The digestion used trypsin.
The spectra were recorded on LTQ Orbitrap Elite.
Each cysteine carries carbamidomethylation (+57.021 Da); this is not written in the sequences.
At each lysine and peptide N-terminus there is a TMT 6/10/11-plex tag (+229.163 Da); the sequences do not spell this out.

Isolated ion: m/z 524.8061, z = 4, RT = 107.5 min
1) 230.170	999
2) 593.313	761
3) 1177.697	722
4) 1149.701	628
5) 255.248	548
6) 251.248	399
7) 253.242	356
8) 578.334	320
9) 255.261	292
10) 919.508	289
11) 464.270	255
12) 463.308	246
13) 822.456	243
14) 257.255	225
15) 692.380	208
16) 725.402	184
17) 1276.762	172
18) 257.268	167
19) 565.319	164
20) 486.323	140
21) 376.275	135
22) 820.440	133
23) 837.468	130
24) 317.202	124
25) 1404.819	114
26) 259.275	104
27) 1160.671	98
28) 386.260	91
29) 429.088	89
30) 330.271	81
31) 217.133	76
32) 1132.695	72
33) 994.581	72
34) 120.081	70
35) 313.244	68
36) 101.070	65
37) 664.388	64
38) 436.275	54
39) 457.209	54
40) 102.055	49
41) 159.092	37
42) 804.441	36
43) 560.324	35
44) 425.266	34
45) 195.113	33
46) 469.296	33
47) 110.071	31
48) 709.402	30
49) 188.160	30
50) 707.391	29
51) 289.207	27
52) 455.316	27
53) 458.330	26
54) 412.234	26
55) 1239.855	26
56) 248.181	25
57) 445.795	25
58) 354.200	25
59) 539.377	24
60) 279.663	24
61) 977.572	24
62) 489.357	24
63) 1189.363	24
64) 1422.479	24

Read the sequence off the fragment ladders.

For precursor m/z 524.8061 and charge 4+: neutral mass 2095.195 Da.

y series, read from the C-terminus, starting from water plus a proton (19.018):
y1 376.275: +357.257 = K(+229.16)
y2 463.308: +87.033 = S
y3 578.334: +115.026 = D
y4 725.402: +147.068 = F
y5 822.456: +97.054 = P
y6 919.508: +97.052 = P
y7 1276.762: +357.254 = K(+229.16)
y8 1404.819: +128.057 = Q
Step from the final y ion to the whole peptide (MH+): 691.38 = residues left unassigned

b series read N-terminus first; origin at a proton (1.007):
b1 317.202: +316.195 = S with the terminal +229.16
b2 464.270: +147.068 = F
b3 593.313: +129.043 = E
b4 692.380: +99.067 = V
b5 820.440: +128.060 = Q
b6 1177.697: +357.257 = K(+229.16)

The spectrum is assigned to SFEVQKPPFDSK, calculated mass 2095.192 Da.

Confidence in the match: firm, 99%
Annotation:
* 101.07 = Imm-Q
* 102.06 = Imm-E
* 120.08 = Imm-F
* 195.11 = PP internal
* 230.17 = tag ion
* 289.21 = a1
* 317.20 = b1
* 354.20 = y4-18^2
* 376.28 = y1
* 436.28 = a2
* 455.32 = KP internal
* 457.21 = PPFD internal
* 458.33 = QK-28 internal
* 463.31 = y2
* 464.27 = b2
* 486.32 = QK internal
* 560.32 = y3-18
* 565.32 = a3
* 578.33 = y3
* 593.31 = b3
* 664.39 = a4
* 692.38 = b4
* 707.39 = y4-18
* 725.40 = y4
* 804.44 = y5-18
* 820.44 = b5
* 822.46 = y5
* 919.51 = y6
* 1149.70 = a6
* 1160.67 = b6-17
* 1177.70 = b6
* 1276.76 = y7
* 1404.82 = y8